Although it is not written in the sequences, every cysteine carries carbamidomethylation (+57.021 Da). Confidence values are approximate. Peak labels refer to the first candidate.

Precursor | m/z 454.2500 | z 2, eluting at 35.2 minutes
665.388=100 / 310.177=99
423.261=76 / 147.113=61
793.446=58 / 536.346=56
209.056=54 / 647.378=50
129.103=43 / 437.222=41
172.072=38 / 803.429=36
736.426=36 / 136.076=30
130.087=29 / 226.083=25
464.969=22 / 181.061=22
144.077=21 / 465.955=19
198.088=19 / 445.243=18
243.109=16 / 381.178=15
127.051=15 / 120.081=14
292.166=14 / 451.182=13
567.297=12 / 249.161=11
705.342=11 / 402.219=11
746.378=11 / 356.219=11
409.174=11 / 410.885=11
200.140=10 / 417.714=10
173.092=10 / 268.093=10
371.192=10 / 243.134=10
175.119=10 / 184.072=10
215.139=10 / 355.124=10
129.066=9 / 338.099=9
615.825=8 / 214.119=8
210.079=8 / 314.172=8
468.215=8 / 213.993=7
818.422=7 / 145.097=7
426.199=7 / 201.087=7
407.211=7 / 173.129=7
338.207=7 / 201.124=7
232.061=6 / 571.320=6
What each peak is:
- y1 +K, 147.11
- y2 +Y, 310.18
- y3 +L, 423.26
- y4 +L, 536.35
- y5 +E, 665.39
- y6 +A, 736.43
- y7 +G, 793.45
- b2 +NG, 172.07
- b3 +A, 243.11
- y1-H2O, 129.10
- y1-NH3, 130.09
- y2-H2O, 292.17
- y5-H2O, 647.38
- b3-NH3, 226.08
- b4-NH3, 355.12
- a2, 144.08
- precursor-H2O++, 445.24
- internal-GA, 129.07
- internal-AE-CO, 173.09
- internal-AE, 201.09
- internal-EL-CO, 215.14
- internal-EL, 243.13
- internal-AEL, 314.17
- internal-ELL-H2O, 338.21
- internal-ELL, 356.22
- internal-GAEL, 371.19
- imm Y, 136.08
Top hit: NGAELLYK
Posterior probability: 99%
PTMs: none | Molecular formula: C41H66N10O13 | Calculated mass: 906.4811 Da | Precursor error: +4.8 ppm | Share of listed intensity explained: 63% | Backbone bonds with an ion: 7 of 7 | Protein match: Receptor expression-enhancing protein 5 (REEP5, Q00765) | Taxon: Homo sapiens | Measured neutral mass: 906.485 Da | Order taken from the database: none

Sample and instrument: Origin (species): Homo sapiens. Peptide fragmentation: HCD.